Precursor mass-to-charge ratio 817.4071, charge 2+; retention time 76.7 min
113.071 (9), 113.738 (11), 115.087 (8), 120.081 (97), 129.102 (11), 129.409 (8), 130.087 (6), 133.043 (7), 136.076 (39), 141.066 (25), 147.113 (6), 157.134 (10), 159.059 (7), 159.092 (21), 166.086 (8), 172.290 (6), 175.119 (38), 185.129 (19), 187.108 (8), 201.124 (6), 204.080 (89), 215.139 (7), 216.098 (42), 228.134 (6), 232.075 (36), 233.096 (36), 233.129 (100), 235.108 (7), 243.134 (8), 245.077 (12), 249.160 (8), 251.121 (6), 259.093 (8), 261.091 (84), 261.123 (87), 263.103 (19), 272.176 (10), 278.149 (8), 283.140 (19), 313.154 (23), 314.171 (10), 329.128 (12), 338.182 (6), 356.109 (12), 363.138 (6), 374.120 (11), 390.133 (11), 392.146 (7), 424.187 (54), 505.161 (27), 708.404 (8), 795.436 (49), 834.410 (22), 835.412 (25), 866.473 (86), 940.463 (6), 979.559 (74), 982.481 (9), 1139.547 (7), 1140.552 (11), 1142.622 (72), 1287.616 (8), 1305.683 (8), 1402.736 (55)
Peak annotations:
- 133.043: a1
- 136.076: immonium Y
- 175.119: y1
- 204.080: a2
- 232.075: b2
- 329.128: b3
- 338.182: y2
- 424.187: internal-PYY
- 708.404: y6
- 795.436: y7
- 866.473: y8
- 979.559: y9
- 1142.622: y10
- 1305.683: y11
- 1402.736: y12
Candidates:
1. C(cam)APYYLASSAVLYR [99%]
Monoisotopic mass: 1632.7970 Da
Precursor error: +1.6 ppm
Matched intensity: 41%
Bonds covered: 9 of 13
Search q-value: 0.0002

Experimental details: Digestion: trypsin. Run on Q Exactive.